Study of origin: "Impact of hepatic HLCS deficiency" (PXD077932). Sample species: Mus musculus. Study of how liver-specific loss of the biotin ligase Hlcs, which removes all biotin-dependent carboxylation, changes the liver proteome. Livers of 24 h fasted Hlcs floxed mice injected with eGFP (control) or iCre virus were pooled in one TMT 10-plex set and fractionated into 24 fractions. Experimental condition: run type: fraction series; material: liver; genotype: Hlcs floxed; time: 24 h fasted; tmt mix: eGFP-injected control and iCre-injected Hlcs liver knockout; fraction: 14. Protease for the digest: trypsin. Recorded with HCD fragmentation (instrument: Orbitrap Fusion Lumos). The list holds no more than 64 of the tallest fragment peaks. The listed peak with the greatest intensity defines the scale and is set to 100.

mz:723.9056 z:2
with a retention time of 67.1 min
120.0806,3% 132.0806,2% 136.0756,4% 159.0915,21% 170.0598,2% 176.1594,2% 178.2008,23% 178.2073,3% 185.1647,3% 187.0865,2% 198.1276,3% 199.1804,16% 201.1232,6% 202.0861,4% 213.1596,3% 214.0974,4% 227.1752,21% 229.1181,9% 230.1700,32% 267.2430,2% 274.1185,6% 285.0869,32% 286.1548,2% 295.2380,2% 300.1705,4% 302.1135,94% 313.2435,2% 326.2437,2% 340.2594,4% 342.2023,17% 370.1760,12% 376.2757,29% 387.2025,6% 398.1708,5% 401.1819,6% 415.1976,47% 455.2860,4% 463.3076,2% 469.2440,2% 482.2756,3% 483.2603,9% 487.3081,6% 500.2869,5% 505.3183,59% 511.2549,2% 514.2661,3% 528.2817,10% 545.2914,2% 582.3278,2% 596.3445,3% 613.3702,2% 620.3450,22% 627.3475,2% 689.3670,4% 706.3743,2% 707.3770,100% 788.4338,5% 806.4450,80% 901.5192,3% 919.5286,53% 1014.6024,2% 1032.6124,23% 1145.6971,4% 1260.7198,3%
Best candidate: WDILLVSDEK(tmt) - 0.99
Molecular formula: C64[13C]4H108N13[15N]O20; Monoisotopic mass: 1445.7969 Da; Mass error: -0.2 ppm; Bonds covered: 9 of 9; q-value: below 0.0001; Protein's organism: Mus musculus
Fragment assignments:
ion	m/z
immonium W	159.0915
int(LV-CO)	185.1647
int(IL-CO)	199.1804
int(DI-CO)	201.1232
int(LV)	213.1596
int(IL)	227.1752
int(DI)	229.1181
intact tag	230.1700
a2	274.1185
b2	302.1135
int(LLV)	326.2437
int(ILL)	340.2594
int(DIL)	342.2023
y1	376.2757
a3	387.2025
b3	415.1976
int(DILL)	455.2860
y2-H2O	487.3081
a4	500.2869
y2	505.3183
b4	528.2817
y3	620.3450
y4-H2O	689.3670
y4	707.3770
y5-H2O	788.4338
y5	806.4450
y6-H2O	901.5192
y6	919.5286
y7-H2O	1014.6024
y7	1032.6124
y8	1145.6971
y9	1260.7198